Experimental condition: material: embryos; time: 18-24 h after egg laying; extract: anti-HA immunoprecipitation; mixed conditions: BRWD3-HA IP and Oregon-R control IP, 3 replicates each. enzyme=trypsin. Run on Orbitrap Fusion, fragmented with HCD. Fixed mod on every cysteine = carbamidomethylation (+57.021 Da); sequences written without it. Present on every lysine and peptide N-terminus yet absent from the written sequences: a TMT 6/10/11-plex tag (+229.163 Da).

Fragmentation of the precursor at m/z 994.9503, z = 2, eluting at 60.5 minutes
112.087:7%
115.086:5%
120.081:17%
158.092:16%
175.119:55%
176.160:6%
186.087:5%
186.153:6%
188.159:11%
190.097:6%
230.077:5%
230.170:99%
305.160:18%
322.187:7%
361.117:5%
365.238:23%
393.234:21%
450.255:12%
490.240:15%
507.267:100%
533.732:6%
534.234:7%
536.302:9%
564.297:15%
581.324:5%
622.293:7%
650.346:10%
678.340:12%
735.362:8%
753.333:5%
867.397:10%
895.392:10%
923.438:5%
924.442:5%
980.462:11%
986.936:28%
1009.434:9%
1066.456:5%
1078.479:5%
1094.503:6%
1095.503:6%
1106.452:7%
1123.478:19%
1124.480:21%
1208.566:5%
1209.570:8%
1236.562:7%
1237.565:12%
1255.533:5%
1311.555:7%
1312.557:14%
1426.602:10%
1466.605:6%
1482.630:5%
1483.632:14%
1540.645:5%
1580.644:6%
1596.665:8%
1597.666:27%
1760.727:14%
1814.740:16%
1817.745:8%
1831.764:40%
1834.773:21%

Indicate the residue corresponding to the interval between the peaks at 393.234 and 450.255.
With a residue mass of 57.021, glycine (G) matches the gap of 57.021.

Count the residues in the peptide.
Residues: 16.

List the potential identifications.
YGNNGCNGGLMDNAFR
Confidence: very strong

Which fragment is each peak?
507.267: y4
230.170: tag ion
175.119: y1
365.238: a1
393.234: b1
1124.480: b9 M+1
1123.478: b9
305.160: y2-NH3
120.081: imm(F)
158.092: y1-NH3
564.297: b3
490.240: y4-NH3
450.255: b2
678.340: b4
980.462: y9
895.392: b6
867.397: a6
650.346: a4
1009.434: b7
536.302: a3
1596.665: b13
735.362: b5
322.187: y2
1236.562: b10
622.293: y5
1106.452: b9-NH3
1311.555: y12
112.087: imm(R-NH3)
1095.503: y10 M+1
1094.503: y10
1482.630: b12
924.442: y8 M+1
753.333: y6
186.087: internal NA
1066.456: b8
923.438: y8
230.077: internal DN
1208.566: a10
361.117: internal MDN